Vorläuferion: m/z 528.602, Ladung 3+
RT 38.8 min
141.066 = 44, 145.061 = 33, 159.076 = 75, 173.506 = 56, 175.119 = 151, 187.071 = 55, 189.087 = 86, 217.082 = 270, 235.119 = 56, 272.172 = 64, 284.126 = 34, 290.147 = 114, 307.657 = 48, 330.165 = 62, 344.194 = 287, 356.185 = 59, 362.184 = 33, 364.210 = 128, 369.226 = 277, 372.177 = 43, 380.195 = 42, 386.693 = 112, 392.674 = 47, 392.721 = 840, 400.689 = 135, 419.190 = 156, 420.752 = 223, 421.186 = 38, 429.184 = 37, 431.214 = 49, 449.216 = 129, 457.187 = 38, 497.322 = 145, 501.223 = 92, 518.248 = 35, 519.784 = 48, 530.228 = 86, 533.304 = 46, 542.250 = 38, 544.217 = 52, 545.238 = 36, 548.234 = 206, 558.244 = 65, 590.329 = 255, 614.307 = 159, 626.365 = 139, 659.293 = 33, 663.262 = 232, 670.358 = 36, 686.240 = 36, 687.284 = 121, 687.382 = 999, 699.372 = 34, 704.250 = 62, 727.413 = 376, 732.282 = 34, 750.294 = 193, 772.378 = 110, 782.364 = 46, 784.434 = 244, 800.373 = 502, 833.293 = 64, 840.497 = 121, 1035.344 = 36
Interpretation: GEPHHELPPGSTK[+42.0106]R
ID confidence: 99%
Calculated mass: 1582.7852 Da
Cleavages seen: 10 of 13
Organism: Homo sapiens
Residues the ladder does not order: G1-E2, S11-K13
Interpreted peaks: int GS (145.061) | a2 (159.076) | y1 (175.119) | b2 (187.071) | int ST (189.087) | int PH (235.119) | b3 (284.126) | y6 2+ (344.194) | int HEL-H2O (362.184) | int PHH (372.177) | int HEL (380.195) | y7 2+ (392.721) | b7 2+ (400.689) | b4 (421.186) | b8 2+ (449.216) | int EPHH (501.223) | y4 (533.304) | b5 (558.244) | y5 (590.329) | int PHHEL (614.307) | a6 (659.293) | y6-NH3 (670.358) | b6 (687.284) | y6 (687.382) | y12 2+ (699.372) | a7 (772.378) | b7-H2O (782.364) | y7 (784.434) | b7 (800.373)

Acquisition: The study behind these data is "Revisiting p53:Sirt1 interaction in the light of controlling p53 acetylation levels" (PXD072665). The sample is from Homo sapiens. The sample: material: recombinant acetylated p53 with Sirt1; genotype: p53 wild type (tetrameric), acetylated by p300; treatment: Sirt1 deacetylation with NAD+; time: 0 min after Sirt1 addition; extract: ArgC digest. The data were collected using HCD fragmentation.